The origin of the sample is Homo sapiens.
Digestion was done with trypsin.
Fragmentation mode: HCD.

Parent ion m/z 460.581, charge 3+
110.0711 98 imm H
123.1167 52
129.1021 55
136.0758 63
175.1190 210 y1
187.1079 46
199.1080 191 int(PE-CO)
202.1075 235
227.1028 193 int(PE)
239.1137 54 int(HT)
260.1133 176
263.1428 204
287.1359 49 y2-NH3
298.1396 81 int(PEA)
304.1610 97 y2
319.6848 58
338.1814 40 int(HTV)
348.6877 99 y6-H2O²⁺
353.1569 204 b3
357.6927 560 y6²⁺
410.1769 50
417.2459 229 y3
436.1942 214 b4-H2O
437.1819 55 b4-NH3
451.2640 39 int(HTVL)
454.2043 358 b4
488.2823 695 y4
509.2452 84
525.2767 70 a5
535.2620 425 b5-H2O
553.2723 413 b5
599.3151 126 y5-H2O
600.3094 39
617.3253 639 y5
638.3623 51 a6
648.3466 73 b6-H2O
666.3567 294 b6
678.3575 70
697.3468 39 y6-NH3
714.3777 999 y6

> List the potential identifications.
* TNHTVLPEALER, 0.99

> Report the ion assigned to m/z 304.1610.
The ion at m/z 304.1610 is y2, corresponding to the last 2 residues (ER), charge 1+.

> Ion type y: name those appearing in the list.
y1, y2, y3, y4, y5 and y6.

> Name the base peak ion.
m/z 714.3777 is due to y6, that is, the last 6 residues (PEALER), charge 1+.

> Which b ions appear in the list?
b3, b4, b5 and b6.